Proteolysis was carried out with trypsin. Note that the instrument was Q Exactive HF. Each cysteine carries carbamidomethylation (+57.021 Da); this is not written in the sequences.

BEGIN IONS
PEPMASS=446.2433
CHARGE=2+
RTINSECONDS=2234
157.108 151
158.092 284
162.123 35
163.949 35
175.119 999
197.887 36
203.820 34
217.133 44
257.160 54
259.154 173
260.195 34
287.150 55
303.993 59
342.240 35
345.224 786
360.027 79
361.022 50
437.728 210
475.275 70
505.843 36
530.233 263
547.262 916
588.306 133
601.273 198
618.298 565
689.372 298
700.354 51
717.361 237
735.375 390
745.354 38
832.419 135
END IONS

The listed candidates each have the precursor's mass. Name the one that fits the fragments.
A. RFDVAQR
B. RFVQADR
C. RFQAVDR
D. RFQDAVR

RFQDAVR (D). Looking at matched b and y ions, we get 4 for A, 4 for B, 4 for C and 7 for D.

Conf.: 99%
Explained peaks: 175.119 [y1]; 345.224 [y3]; 588.306 [y5]; 735.375 [y6]; 547.262 [b4]; 618.298 [b5]; 717.361 [b6]; 157.108 [y1-18]; 158.092 [y1-17]; 257.160 [y2-17]; 287.150 [b2-17]; 530.233 [b4-17]; 601.273 [b5-17]; 689.372 [a6]; 437.728 [precursor-17(2+)]